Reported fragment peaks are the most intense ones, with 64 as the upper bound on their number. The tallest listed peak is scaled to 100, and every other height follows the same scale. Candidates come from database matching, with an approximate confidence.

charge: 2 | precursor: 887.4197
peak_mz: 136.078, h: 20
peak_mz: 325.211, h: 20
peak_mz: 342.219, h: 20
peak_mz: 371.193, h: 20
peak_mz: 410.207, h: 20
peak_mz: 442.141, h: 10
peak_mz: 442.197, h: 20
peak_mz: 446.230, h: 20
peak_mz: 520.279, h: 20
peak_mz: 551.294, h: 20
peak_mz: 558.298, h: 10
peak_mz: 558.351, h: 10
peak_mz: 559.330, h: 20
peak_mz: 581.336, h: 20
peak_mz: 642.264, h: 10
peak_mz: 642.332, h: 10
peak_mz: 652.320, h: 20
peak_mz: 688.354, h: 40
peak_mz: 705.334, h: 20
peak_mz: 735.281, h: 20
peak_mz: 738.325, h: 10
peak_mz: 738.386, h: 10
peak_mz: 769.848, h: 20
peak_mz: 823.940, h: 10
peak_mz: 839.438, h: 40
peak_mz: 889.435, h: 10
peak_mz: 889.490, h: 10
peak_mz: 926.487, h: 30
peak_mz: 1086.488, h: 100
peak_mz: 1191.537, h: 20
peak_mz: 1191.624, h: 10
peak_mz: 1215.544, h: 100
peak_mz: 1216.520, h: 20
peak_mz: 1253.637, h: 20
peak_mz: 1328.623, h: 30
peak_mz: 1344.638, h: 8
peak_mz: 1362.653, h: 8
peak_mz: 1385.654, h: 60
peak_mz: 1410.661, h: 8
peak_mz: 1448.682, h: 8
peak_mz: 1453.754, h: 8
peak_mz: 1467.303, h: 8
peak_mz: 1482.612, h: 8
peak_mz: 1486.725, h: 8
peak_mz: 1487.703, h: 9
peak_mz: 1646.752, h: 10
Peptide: SLSTGLEC(cam)STSTLFDR 90%
Modified residues: carbamidomethylation on C8
Calculated monoisotopic mass: 1772.8251 Da
Share of listed intensity explained: 45%
Bond coverage: 7 of 15
Identified fragments:
mz,ion
1086.488,y(9)
1215.544,y(10)
1385.654,y(12)
688.354,b(7)
839.438,y(7)
1328.623,y(11)
371.193,b(4)-H2O
446.230,b(5)
738.386,y(6)
1486.725,y(13)

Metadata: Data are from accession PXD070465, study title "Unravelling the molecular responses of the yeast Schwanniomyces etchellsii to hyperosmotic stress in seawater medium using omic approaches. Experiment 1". Experimental condition: organism: Schwanniomyces etchellsii; strain: CECT 11406; material: yeast cells. The proteins underwent trypsin digestion. Recorded on TripleTOF 6600+.